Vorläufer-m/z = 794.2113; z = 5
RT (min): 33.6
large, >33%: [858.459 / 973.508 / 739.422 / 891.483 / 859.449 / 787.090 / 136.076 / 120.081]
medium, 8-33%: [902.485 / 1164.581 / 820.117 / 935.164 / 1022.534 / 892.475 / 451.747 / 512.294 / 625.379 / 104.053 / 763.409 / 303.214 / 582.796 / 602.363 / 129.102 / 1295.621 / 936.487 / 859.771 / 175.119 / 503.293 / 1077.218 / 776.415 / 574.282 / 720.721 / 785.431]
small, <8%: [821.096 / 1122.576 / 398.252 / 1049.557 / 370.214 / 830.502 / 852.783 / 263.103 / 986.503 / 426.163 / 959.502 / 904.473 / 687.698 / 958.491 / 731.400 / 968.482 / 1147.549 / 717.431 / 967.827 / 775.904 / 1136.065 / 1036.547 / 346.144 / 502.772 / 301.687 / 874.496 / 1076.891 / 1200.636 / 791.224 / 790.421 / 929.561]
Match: RLQNLNYFDMVDVAQVGSTRPGYRDINIEVAEKR (near certain)
Modifications: none
Calculated mass: 3966.0170 Da
Explained intensity: 77%
Backbone bonds with an ion: 19 of 33
Protein: Outer membrane protein assembly factor BamA (Amuc_1053, B2UQZ4)
Location: 438-471
Neutral mass: 3966.020 Da
Assignments: {"imm M": 104.05, "imm F": 120.08, "imm Y": 136.08, "y1": 175.12, "internal FD": 263.10, "y5(2+)": 301.69, "y2": 303.21, "internal DMV": 346.14, "b6(2+)": 370.21, "b3": 398.25, "b7(2+)": 451.75, "y4": 503.29, "b4": 512.29, "b9-NH3(2+)": 574.28, "b9(2+)": 582.80, "y5": 602.36, "b5": 625.38, "y18(3+)": 687.70, "y19(3+)": 720.72, "y6": 731.40, "b6": 739.42, "y20(3+)": 763.41, "y21(3+)": 787.09, "y22(3+)": 820.12, "y23(3+)": 858.46, "a7": 874.50, "y24(3+)": 891.48, "b7": 902.49, "y25(3+)": 935.16, "y26(3+)": 973.51, "y27(3+)": 1022.53, "b8": 1049.56, "y28(3+)": 1076.89, "y28(3+)+i": 1077.22, "b29(3+)": 1122.58, "b9-NH3": 1147.55, "b9": 1164.58, "b10": 1295.62}

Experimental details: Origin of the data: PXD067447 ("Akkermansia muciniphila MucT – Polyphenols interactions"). The biological source of the sample is Akkermansia muciniphila ATCC BAA-835. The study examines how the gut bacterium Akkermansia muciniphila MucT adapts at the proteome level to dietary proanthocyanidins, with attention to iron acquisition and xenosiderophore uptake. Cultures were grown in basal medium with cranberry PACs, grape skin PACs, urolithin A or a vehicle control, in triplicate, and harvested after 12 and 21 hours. Sample conditions: strain: MucT (ATCC BAA-835); material: cells; medium: basal medium; treatment: vehicle control; time: 12 h. Proteolytic enzyme: trypsin. Instrument = Orbitrap Exploris 480; fragmentation = HCD.